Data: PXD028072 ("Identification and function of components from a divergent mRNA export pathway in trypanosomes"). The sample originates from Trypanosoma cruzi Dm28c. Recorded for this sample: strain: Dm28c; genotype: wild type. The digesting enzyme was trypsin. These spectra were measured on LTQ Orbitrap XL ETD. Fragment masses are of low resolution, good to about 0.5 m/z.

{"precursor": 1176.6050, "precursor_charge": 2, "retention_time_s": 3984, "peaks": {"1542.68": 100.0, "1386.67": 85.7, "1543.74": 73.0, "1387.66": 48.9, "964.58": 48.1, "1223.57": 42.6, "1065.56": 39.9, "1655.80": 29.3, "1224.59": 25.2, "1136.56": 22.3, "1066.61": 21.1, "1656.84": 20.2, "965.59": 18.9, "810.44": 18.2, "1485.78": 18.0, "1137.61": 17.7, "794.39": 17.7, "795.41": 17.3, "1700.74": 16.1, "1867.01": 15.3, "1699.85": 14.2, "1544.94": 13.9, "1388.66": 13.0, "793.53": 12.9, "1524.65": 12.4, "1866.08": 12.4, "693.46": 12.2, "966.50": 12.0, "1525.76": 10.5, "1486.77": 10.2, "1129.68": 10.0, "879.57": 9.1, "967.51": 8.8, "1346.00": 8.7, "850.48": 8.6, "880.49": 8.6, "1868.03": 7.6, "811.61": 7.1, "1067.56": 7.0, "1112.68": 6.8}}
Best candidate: VLC(cam)NPIIGVYSATGLNNYDIR
Confidence in the match: 99%
Mods: carbamidomethylation on C3; Molecular formula: C104H166N28O32S; Matched intensity: 85%; Backbone bonds with an ion: 10 of 20; Source protein: Carboxypeptidase (TCDM_09013, V5B6G6); Location: 284-304; Species: Trypanosoma cruzi; Measured neutral mass: 2351.195 Da
What each peak is: 1542.68 (y14), 1386.67 (y12), 1543.74 (y14 isotope), 1387.66 (y12 isotope), 964.58 (y8), 1223.57 (y11), 1065.56 (y9), 1655.80 (y15), 1224.59 (y11 isotope), 1136.56 (y10), 1066.61 (y9 isotope), 1656.84 (y15 isotope), 965.59 (y8 isotope), 810.44 (b7), 1485.78 (y13), 1137.61 (y10 isotope), 794.39 (y6), 1867.01 (y17 isotope), 793.53 (b7-NH3), 1524.65 (y14-H2O), 1866.08 (y17), 966.50 (b9), 1486.77 (y13 isotope), 1129.68 (b10), 967.51 (b9 isotope), 850.48 (b8-NH3), 811.61 (b7 isotope), 1112.68 (b10-NH3)